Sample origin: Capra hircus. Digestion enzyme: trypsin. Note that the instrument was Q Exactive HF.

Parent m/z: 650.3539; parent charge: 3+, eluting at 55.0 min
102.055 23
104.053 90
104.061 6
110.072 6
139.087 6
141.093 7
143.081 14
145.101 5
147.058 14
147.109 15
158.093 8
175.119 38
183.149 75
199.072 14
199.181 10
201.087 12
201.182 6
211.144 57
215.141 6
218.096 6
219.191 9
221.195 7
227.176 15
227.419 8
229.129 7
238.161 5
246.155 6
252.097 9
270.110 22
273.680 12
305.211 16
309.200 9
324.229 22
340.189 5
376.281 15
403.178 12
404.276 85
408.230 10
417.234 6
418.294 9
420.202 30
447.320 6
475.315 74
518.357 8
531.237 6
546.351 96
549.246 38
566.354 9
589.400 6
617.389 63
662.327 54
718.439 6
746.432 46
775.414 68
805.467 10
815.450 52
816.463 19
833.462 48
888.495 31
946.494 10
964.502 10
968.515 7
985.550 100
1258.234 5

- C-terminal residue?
  The residue is arginine (R).

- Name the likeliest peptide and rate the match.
  [+304.2054]-VAAAESMPLLLEC[+71.0371]AR
Assignment confidence: 90%

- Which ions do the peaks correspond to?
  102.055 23 E immonium
104.053 90 M immonium
104.061 6 unknown
110.072 6 unknown
139.087 6 unknown
141.093 7 unknown
143.081 14 int. AA
145.101 5 unknown
147.058 14 unknown
147.109 15 unknown
158.093 8 y1-NH3
175.119 38 y1
183.149 75 int. PL-CO
199.072 14 unknown
199.181 10 int. LL-CO
201.087 12 int. AE
201.182 6 unknown
211.144 57 int. PL
215.141 6 unknown
218.096 6 unknown
219.191 9 unknown
221.195 7 unknown
227.176 15 int. LL
227.419 8 unknown
229.129 7 y2-NH3
238.161 5 unknown
246.155 6 y2
252.097 9 unknown
270.110 22 unknown
273.680 12 unknown
305.211 16 cleaved tag
309.200 9 unknown
324.229 22 int. PLL
340.189 5 unknown
376.281 15 a1
403.178 12 y3-NH3
404.276 85 b1
408.230 10 unknown
417.234 6 unknown
418.294 9 unknown
420.202 30 y3
447.320 6 a2
475.315 74 b2
518.357 8 a3
531.237 6 y4-H2O
546.351 96 b3
549.246 38 y4
566.354 9 int. PLLLE
589.400 6 unknown
617.389 63 b4
662.327 54 y5
718.439 6 a5
746.432 46 b5
775.414 68 y6
805.467 10 a6
815.450 52 b6-H2O
816.463 19 unknown
833.462 48 b6
888.495 31 y7
946.494 10 b7-H2O
964.502 10 b7
968.515 7 y8-NH3
985.550 100 y8
1258.234 5 unknown

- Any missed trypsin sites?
  No site was missed.